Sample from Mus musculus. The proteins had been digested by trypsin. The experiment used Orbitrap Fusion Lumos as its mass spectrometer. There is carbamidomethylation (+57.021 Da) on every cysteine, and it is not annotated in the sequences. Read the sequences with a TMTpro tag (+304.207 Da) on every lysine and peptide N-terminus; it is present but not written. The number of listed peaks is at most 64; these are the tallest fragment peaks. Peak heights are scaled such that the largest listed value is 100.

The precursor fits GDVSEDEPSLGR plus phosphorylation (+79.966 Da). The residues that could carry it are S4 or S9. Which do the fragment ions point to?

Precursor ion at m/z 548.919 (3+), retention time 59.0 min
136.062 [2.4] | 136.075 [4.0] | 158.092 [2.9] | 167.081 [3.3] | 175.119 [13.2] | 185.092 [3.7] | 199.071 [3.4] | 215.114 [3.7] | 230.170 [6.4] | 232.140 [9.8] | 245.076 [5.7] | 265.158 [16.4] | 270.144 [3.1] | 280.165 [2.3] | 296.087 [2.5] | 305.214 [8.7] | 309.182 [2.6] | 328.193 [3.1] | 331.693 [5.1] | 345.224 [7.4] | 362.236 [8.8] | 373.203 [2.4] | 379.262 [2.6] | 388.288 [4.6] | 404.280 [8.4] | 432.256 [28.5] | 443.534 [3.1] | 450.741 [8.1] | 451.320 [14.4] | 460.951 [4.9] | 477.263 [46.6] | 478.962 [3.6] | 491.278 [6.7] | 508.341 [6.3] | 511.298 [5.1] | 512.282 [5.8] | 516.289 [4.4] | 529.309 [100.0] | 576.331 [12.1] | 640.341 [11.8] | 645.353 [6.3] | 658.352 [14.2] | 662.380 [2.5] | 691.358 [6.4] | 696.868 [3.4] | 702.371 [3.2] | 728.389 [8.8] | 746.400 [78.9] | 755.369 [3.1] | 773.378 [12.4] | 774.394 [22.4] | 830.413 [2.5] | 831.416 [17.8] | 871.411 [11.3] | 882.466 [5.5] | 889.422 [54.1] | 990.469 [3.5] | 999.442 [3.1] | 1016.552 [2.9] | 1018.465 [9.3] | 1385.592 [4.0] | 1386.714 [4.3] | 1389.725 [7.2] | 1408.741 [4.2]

So it is S4: GDVS[Phospho]EDEPSLGR. The modification must be on S4, not on S9, to fit y5²⁺ at 265.158, y4 at 432.256 and y5 at 529.309.

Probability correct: 0.99
Explained peaks:
ion	m/z
y1-NH3	158.092
internal-PS-H2O	167.081
y1	175.119
internal-PS	185.092
y2-NH3	215.114
y2	232.140
internal-ED	245.076
y5²⁺	265.158
tag ion	305.214
y3	345.224
b1	362.236
y4	432.256
b2	477.263
y5-H2O	511.298
y5-NH3	512.282
y5	529.309
b3	576.331
y6-H2O	640.341
b4-H3PO4	645.353
y6	658.352
y7-H2O	755.369
y7	773.378
b5-H3PO4	774.394
b6-H3PO4	889.422
b7-H3PO4	1018.465